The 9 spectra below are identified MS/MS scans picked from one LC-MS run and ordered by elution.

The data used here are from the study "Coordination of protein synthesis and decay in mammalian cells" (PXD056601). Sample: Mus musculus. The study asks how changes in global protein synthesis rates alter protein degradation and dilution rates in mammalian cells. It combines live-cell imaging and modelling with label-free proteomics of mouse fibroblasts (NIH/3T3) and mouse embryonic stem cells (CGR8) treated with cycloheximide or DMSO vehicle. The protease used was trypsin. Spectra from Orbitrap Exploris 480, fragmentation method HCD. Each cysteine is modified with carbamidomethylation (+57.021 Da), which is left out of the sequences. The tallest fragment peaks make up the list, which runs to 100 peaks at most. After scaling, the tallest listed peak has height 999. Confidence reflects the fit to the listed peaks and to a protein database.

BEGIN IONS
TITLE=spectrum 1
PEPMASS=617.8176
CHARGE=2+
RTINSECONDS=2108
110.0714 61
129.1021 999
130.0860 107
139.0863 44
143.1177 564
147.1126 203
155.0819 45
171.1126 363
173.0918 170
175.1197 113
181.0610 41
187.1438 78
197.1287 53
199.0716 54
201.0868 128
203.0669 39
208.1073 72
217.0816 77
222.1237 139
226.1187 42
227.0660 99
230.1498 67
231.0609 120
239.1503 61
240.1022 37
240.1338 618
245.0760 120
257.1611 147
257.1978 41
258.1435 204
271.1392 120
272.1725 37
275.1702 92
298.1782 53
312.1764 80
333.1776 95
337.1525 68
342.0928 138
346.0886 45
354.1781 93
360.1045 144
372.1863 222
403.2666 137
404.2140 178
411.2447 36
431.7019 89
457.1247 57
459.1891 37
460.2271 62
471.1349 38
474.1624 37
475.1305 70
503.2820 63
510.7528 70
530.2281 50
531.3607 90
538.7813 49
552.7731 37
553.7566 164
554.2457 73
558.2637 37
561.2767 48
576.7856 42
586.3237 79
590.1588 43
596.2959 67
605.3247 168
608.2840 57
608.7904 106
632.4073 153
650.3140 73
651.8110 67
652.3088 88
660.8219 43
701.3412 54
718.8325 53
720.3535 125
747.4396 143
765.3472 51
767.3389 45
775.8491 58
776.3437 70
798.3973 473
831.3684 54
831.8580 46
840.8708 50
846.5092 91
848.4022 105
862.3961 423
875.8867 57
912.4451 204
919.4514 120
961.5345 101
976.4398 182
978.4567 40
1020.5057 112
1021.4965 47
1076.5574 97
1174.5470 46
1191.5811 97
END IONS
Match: LTTAQDGHVHR [90%]
Modifications: none | Protein match: Obscurin-like protein 1 (Obsl1, D3YYU8) | Neutral mass: 1233.621 Da
Ion assignments: 110.0714 [Imm-H], 175.1197 [y1], 187.1438 [a2], 197.1287 [b2-H2O], 298.1782 [b3-H2O], 312.1764 [y2], 411.2447 [y3], 460.2271 [y8++], 510.7528 [y9++], 552.7731 [y10-NH3++], 561.2767 [y10++], 605.3247 [y5], 720.3535 [y6], 848.4022 [y7], 919.4514 [y8], 1020.5057 [y9]
Likely co-fragmented peptide: VAEDDEDDDVDTKKQK (3+), giving 147.1126 [y1], 171.1126 [b2], 275.1702 [y2], 403.2666 [y3], 531.3607 [y4], 632.4073 [y5], 747.4396 [y6], 846.5092 [y7], 961.5345 [y8], 1076.5574 [y9], 1191.5811 [y10]

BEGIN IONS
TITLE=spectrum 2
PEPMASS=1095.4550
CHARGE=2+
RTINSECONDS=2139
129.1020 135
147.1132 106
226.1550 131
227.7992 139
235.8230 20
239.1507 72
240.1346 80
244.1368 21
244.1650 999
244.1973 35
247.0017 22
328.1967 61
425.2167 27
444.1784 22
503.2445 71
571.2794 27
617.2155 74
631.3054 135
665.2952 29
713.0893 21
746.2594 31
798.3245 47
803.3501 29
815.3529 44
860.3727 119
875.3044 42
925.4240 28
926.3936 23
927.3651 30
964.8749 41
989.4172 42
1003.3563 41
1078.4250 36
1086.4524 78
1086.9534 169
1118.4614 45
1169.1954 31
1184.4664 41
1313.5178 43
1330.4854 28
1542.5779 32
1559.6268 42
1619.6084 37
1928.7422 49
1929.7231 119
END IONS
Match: QKANEEDEQEEGGDGASGDPK [99%]
Modifications: none | Protein match: 28 kDa heat- and acid-stable phosphoprotein (Pdap1, Q3UHX2) | Neutral mass: 2188.895 Da
Ion assignments: 129.1020 [y1-H2O], 147.1132 [y1], 226.1550 [y2-H2O], 239.1507 [b2-H2O], 240.1346 [b2-NH3], 244.1650 [y2], 328.1967 [b3], 425.2167 [b4-NH3], 503.2445 [y5], 571.2794 [b5], 631.3054 [y7], 798.3245 [b7-NH3], 803.3501 [y9], 815.3529 [b7], 860.3727 [y10], 926.3936 [b8-H2O], 927.3651 [b8-NH3], 964.8749 [b19-H2O++], 989.4172 [y11], 1086.4524 [prec-H2O++], 1086.9534 [prec-NH3++], 1118.4614 [y12], 1184.4664 [b10-NH3], 1313.5178 [b11-NH3], 1542.5779 [b14-NH3], 1559.6268 [b14], 1619.6084 [y16], 1928.7422 [b19-H2O], 1929.7231 [b19-NH3]

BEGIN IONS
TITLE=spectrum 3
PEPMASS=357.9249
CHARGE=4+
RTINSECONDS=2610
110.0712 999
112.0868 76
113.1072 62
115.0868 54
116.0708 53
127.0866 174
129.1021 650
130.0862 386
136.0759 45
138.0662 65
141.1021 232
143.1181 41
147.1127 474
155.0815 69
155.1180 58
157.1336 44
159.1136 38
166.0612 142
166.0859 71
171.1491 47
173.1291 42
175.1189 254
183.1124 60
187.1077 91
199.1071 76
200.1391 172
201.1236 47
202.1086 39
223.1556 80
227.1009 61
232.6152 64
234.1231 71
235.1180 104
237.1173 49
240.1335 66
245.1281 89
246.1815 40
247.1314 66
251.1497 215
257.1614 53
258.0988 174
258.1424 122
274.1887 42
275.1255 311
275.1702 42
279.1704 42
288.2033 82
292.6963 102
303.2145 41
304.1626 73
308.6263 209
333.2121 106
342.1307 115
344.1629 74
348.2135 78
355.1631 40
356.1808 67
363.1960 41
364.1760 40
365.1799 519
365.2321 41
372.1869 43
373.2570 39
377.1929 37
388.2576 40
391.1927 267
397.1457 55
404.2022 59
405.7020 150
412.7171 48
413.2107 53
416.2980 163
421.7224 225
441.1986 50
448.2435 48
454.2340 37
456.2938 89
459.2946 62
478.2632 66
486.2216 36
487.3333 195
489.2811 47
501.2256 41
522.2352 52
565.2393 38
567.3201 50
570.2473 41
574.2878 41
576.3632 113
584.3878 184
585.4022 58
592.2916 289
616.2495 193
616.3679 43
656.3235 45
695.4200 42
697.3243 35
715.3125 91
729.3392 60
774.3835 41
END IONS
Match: GPPNHHLGPMSER [99%]
Modifications: none | Protein match: pre-mRNA 3' end processing protein WDR33 (Wdr33, Q8K4P0) | Neutral mass: 1427.670 Da
Ion assignments: 110.0712 [Imm-H], 112.0868 [Imm-R-NH3], 127.0866 [a2], 155.0815 [b2], 175.1189 [y1], 234.1231 [b3-H2O], 304.1626 [y2], 377.1929 [b7++], 391.1927 [y3], 405.7020 [b8++], 454.2340 [b9++], 522.2352 [y4]
Likely co-fragmented peptide: HHPEDVEPALRK (4+), giving 147.1127 [y1], 275.1255 [b2], 303.2145 [y2], 416.2980 [y3], 487.3333 [y4], 584.3878 [y5], 616.2495 [b5], 715.3125 [b6]

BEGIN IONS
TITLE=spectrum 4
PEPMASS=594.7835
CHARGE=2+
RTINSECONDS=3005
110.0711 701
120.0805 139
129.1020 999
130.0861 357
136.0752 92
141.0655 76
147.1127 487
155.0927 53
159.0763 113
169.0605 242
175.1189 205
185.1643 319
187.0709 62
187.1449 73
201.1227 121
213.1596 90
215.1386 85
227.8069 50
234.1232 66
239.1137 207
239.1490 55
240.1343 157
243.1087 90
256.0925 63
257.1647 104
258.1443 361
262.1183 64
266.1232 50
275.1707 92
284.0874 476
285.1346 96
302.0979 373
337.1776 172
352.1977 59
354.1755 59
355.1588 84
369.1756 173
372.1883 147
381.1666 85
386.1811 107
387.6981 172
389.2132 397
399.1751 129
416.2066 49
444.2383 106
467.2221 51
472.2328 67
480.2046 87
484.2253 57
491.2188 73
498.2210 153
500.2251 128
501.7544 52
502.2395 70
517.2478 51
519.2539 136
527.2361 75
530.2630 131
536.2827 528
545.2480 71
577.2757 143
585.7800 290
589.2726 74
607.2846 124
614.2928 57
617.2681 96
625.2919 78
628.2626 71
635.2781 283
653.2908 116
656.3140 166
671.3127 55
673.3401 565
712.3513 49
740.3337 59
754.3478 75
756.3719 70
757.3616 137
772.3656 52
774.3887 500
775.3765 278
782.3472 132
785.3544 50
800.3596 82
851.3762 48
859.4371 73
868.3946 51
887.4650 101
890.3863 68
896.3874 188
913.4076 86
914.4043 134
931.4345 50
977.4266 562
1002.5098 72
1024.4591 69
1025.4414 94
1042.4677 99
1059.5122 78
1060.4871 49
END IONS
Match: EGDLTHFNQK [99%]
Modifications: none | Protein match: Xanthine dehydrogenase/oxidase (Xdh, Q00519) | Neutral mass: 1187.552 Da
Ion assignments: 110.0711 [Imm-H], 120.0805 [Imm-F], 129.1020 [y1-H2O], 130.0861 [y1-NH3], 147.1127 [y1], 159.0763 [a2], 169.0605 [b2-H2O], 187.0709 [b2], 187.1449 [int LT-CO], 215.1386 [int LT], 234.1232 [int FN-CO], 239.1137 [int TH], 243.1087 [int NQ], 258.1443 [y2-NH3], 262.1183 [int FN], 275.1707 [y2], 284.0874 [b3-H2O], 285.1346 [int HF], 302.0979 [b3], 337.1776 [y5++], 352.1977 [int LTH], 372.1883 [y3-NH3], 386.1811 [int THF], 387.6981 [y6++], 389.2132 [y3], 399.1751 [int HFN], 444.2383 [y7++], 467.2221 [int DLTH], 498.2210 [b5-H2O], 500.2251 [int THFN], 501.7544 [y8++], 519.2539 [y4-NH3], 527.2361 [int HFNQ], 530.2630 [y9++], 536.2827 [y4], 585.7800 [prec-H2O++], 625.2919 [a6], 635.2781 [b6-H2O], 653.2908 [b6], 656.3140 [y5-NH3], 673.3401 [y5], 756.3719 [y6-H2O], 757.3616 [y6-NH3], 772.3656 [a7], 774.3887 [y6], 782.3472 [b7-H2O], 800.3596 [b7], 887.4650 [y7], 896.3874 [b8-H2O], 914.4043 [b8], 1002.5098 [y8], 1024.4591 [b9-H2O], 1025.4414 [b9-NH3], 1042.4677 [b9], 1059.5122 [y9]

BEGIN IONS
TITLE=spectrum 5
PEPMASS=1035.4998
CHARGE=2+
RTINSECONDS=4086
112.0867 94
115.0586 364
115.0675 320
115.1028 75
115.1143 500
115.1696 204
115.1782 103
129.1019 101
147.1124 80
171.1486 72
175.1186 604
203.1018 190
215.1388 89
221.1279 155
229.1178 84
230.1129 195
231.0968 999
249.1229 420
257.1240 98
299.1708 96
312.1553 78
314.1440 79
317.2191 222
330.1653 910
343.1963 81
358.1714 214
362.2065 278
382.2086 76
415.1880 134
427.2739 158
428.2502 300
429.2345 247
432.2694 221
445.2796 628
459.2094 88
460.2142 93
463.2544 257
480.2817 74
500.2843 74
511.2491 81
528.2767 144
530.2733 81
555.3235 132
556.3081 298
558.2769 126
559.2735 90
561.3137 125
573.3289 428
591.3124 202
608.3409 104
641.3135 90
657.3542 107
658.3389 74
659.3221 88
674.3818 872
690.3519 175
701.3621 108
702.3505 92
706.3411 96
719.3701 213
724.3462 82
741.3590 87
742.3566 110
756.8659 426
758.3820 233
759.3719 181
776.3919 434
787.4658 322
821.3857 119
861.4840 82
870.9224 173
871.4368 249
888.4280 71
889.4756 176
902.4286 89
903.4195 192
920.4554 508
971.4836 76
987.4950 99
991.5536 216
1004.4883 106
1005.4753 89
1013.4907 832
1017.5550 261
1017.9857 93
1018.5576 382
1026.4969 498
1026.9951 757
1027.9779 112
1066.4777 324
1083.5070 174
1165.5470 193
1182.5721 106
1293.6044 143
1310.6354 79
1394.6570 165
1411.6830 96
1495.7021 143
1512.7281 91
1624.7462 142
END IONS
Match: TEVVETTQVYTEEETRR [99%]
Modifications: none | Protein match: Plectin (Plec, Q9QXS1) | Neutral mass: 2068.985 Da
Ion assignments: 112.0867 [Imm-R-NH3], 175.1186 [y1], 203.1018 [a2], 229.1178 [int EV], 230.1129 [int TQ], 231.0968 [b2], 312.1553 [b3-H2O], 330.1653 [b3], 429.2345 [b4], 432.2694 [y3], 558.2769 [b5], 561.3137 [y4], 641.3135 [b6-H2O], 659.3221 [b6], 690.3519 [y5], 706.3411 [y11++], 742.3566 [b7-H2O], 756.8659 [y12++], 821.3857 [y13++], 870.9224 [y14++], 888.4280 [b8], 902.4286 [y7-H2O], 903.4195 [y7-NH3], 987.4950 [b9], 1026.4969 [prec-H2O++], 1026.9951 [prec-NH3++], 1066.4777 [y8-NH3], 1083.5070 [y8], 1165.5470 [y9-NH3], 1182.5721 [y9], 1293.6044 [y10-NH3], 1310.6354 [y10], 1394.6570 [y11-NH3], 1411.6830 [y11], 1495.7021 [y12-NH3], 1512.7281 [y12], 1624.7462 [y13-NH3]

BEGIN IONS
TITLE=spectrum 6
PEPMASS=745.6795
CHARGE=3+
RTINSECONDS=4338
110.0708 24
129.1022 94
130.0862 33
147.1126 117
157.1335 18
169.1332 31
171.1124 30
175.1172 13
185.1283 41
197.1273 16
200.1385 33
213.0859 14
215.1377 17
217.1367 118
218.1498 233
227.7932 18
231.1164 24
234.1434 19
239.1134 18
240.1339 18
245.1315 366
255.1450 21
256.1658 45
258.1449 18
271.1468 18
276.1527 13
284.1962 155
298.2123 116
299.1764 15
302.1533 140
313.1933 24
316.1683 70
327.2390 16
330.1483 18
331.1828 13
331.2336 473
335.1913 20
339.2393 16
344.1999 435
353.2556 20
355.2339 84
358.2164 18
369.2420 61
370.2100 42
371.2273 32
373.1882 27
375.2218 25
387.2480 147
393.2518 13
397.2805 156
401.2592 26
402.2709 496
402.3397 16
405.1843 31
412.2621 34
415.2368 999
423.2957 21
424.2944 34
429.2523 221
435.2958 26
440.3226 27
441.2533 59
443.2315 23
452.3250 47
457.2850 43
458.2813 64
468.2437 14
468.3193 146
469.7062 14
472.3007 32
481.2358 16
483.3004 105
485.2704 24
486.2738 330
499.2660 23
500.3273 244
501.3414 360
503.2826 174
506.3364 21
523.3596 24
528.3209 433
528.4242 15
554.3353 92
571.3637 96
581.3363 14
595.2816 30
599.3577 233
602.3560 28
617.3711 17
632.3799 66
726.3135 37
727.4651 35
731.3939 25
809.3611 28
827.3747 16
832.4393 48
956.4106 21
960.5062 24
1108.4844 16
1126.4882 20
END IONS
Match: HTIENMTETSMQTEVPATSK [90%]
Modifications: none | Protein match: Cordon-bleu protein-like 1 (Cobll1, Q3UMF0) | Neutral mass: 2234.017 Da
Ion assignments: 110.0708 [Imm-H], 129.1022 [y1-H2O], 130.0862 [y1-NH3], 147.1126 [y1], 234.1434 [y2], 239.1134 [b2], 335.1913 [y3], 405.1843 [b7-H2O++], 469.7062 [b8-H2O++], 481.2358 [b4], 485.2704 [y5-H2O], 503.2826 [y5], 595.2816 [b5], 602.3560 [y6], 726.3135 [b6], 731.3939 [y7], 809.3611 [b7-H2O], 827.3747 [b7], 832.4393 [y8], 956.4106 [b8], 960.5062 [y9], 1126.4882 [b10-H2O]

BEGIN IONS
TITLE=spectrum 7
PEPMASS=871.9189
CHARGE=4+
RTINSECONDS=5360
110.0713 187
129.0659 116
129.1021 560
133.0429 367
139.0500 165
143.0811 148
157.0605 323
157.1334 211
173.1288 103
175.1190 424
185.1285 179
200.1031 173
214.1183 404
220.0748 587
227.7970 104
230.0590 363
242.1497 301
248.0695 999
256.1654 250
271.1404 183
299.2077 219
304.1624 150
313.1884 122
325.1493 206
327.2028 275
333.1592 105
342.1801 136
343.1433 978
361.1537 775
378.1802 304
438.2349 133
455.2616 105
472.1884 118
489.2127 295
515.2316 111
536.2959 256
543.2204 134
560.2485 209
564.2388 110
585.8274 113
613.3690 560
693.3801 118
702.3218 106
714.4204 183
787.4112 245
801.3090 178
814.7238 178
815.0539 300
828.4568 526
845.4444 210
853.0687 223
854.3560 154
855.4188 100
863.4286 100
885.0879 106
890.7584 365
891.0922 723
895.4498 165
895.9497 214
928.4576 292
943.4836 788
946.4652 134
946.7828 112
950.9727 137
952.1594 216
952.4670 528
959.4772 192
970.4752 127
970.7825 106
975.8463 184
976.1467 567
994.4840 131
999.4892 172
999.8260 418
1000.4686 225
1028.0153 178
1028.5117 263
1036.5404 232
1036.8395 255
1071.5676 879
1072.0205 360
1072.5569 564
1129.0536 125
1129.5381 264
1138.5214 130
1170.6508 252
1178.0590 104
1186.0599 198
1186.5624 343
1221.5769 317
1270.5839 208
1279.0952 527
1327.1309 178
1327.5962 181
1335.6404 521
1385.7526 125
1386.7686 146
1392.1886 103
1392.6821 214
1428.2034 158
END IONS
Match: CSLQAAAILDANDSHQTDTSSQVKDNTPLVER [99%]
Modifications: only the fixed ones | Protein match: Signal recognition particle subunit SRP68 (Srp68, Q8BMA6) | Neutral mass: 3483.646 Da
Ion assignments: 110.0713 [Imm-H], 133.0429 [a1], 143.0811 [int AA], 157.1334 [int AI-CO], 175.1190 [y1], 185.1285 [int AI], 200.1031 [int QA], 214.1183 [int AAA], 220.0748 [a2], 230.0590 [b2-H2O], 242.1497 [int LQ], 248.0695 [b2], 256.1654 [int AAI], 271.1404 [int QAA], 304.1624 [y2], 313.1884 [int LQA], 327.2028 [int AAAI], 333.1592 [a3], 342.1801 [int QAAA], 343.1433 [b3-H2O], 361.1537 [b3], 472.1884 [b4-NH3], 489.2127 [b4], 536.2959 [y9++], 543.2204 [b5-NH3], 560.2485 [b5], 585.8274 [y10++], 613.3690 [y5], 693.3801 [y12++], 702.3218 [b7], 714.4204 [y6], 787.4112 [y14++], 814.7238 [y22+++], 815.0539 [y22+++ iso1], 828.4568 [y7], 853.0687 [y23+++], 890.7584 [y24+++], 891.0922 [y24+++ iso1], 895.4498 [y16++], 895.9497 [y16++ iso1], 928.4576 [y25+++], 943.4836 [y8], 950.9727 [y17-NH3++], 959.4772 [y17++], 999.4892 [y28+++], 999.8260 [y28+++ iso1], 1028.0153 [y18++], 1028.5117 [y18++ iso1], 1071.5676 [y9], 1129.0536 [y20++], 1170.6508 [y10], 1186.0599 [y21++], 1186.5624 [y21++ iso1], 1221.5769 [y22++], 1270.5839 [y23-NH3++], 1279.0952 [y23++], 1327.1309 [y24-NH3++], 1335.6404 [y24++], 1385.7526 [y12], 1392.1886 [y25++], 1392.6821 [y25++ iso1]

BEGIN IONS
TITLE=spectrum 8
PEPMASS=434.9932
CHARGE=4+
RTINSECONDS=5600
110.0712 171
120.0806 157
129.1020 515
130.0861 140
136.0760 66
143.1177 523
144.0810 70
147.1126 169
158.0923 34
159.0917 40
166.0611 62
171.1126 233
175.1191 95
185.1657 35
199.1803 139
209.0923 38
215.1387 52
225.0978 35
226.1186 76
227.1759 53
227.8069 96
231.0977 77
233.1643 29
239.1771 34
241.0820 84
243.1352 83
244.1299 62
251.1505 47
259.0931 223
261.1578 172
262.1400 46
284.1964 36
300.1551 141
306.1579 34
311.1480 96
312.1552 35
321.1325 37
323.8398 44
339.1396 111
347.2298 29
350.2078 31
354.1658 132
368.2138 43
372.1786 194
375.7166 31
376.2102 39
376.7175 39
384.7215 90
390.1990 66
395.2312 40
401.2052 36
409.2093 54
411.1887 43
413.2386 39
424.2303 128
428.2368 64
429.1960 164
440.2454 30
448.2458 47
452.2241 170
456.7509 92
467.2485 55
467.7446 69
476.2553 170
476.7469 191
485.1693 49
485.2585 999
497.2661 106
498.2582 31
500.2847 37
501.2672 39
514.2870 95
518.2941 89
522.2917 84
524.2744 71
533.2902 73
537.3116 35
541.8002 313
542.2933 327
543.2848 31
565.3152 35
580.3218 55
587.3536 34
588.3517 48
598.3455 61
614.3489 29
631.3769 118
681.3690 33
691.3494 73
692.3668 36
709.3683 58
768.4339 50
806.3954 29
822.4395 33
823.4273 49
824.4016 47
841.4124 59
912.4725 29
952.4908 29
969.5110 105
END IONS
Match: GLEELLIGGSHLKENK [99%]
Modifications: none | Protein match: Collagen alpha-1(VI) chain (Col6a1, Q04857) | Neutral mass: 1735.944 Da
Ion assignments: 110.0712 [Imm-H], 129.1020 [y1-H2O], 130.0861 [y1-NH3], 143.1177 [a2], 147.1126 [y1], 171.1126 [b2], 199.1803 [int LL-CO], 215.1387 [int LE-CO], 225.0978 [int SH], 227.1759 [int LL], 231.0977 [int EE-CO], 241.0820 [int EE-H2O], 243.1352 [int LE], 244.1299 [y2-NH3], 251.1505 [int HL], 259.0931 [int EE], 261.1578 [y2], 284.1964 [int LIG], 300.1551 [b3], 323.8398 [y9+++], 339.1396 [int GGSH], 354.1658 [int LEE-H2O], 372.1786 [int LEE], 375.7166 [y6-H2O++], 376.2102 [y6-NH3++], 384.7215 [y6++], 390.1990 [y3], 401.2052 [a4], 411.1887 [b4-H2O], 428.2368 [y7++], 429.1960 [b4], 456.7509 [y8++], 476.2553 [y9-H2O++], 476.7469 [y9-NH3++], 485.2585 [y9++], 500.2847 [y4-H2O], 501.2672 [y4-NH3], 518.2941 [y4], 524.2744 [b5-H2O], 533.2902 [y10-NH3++], 541.8002 [y10++], 598.3455 [y11++], 614.3489 [y5-NH3], 631.3769 [y5], 768.4339 [y6], 952.4908 [y9-NH3], 969.5110 [b10]

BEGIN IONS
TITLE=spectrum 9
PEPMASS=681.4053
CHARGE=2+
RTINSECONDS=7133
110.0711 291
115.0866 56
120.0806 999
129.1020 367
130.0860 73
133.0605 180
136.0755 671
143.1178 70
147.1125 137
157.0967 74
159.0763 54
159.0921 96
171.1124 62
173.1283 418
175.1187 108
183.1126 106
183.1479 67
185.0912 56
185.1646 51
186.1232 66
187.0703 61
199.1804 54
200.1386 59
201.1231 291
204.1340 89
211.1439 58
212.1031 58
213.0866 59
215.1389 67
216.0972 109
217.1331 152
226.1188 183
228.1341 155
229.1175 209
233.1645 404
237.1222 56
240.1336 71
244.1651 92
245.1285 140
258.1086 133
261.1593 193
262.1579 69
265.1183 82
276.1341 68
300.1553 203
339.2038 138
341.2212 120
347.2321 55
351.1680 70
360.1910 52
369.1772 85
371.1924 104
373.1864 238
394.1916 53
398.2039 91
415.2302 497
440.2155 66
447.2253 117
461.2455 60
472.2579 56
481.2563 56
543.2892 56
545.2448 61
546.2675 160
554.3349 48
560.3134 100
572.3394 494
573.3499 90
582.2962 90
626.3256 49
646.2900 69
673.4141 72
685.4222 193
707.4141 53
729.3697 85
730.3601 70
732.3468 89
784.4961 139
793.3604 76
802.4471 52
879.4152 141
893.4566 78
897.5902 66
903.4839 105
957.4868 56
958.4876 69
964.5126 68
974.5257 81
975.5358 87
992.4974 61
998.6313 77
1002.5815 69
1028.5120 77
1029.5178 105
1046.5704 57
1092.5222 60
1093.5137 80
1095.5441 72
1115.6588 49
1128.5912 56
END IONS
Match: SLYTLVLPQISK [99%]
Modifications: none | Protein match: FAST kinase domain-containing protein 4 (Tbrg4, Q91YM4) | Neutral mass: 1360.796 Da
Ion assignments: 129.1020 [y1-H2O], 130.0860 [y1-NH3], 136.0755 [Imm-Y], 147.1125 [y1], 173.1283 [a2], 183.1126 [b2-H2O], 201.1231 [b2], 339.2038 [int LPQ], 347.2321 [y3], 447.2253 [b4-H2O], 554.3349 [y5-H2O], 560.3134 [b5-H2O], 572.3394 [y5], 685.4222 [y6], 784.4961 [y7], 897.5902 [y8], 998.6313 [y9]